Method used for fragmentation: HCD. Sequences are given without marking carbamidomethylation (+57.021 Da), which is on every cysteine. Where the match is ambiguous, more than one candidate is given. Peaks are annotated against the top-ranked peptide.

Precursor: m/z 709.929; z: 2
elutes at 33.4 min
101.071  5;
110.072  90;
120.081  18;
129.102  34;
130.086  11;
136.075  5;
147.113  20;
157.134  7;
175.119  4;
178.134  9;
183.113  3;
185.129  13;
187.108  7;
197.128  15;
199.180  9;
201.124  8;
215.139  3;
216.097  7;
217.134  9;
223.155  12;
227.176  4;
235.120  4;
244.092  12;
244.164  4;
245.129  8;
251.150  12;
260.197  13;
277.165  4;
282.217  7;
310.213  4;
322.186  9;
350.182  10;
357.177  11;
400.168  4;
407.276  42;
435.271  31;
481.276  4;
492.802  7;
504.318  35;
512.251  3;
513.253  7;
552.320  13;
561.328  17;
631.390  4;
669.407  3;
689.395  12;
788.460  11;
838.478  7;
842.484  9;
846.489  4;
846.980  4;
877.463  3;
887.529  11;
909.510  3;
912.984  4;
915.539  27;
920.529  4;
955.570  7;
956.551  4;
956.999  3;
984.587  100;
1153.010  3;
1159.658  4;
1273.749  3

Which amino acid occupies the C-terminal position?
K, lysine.

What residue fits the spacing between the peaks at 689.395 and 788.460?
The spacing comes out at 99.065. That corresponds to valine (V), residue mass 99.068.

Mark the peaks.
immonium Q (101.07); immonium H (110.07); immonium F (120.08); y1-H2O (129.10); y1-NH3 (130.09); y1 (147.11); a2 (157.13); b2 (185.13); PV internal (197.13); PF-CO internal (217.13); LH-CO internal (223.16); HP internal (235.12); PF internal (245.13); LH internal (251.15); y2 (260.20); ALH internal (322.19); a4 (407.28); b4 (435.27); PVVGQ internal (481.28); y9++ (492.80); y4 (504.32); y10++ (561.33); b6 (631.39); y6 (689.40); y7 (788.46); y8 (887.53); b9 (915.54); y9 (984.59); b11 (1159.66)

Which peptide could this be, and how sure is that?
LALHPVVGQPFLK [99%]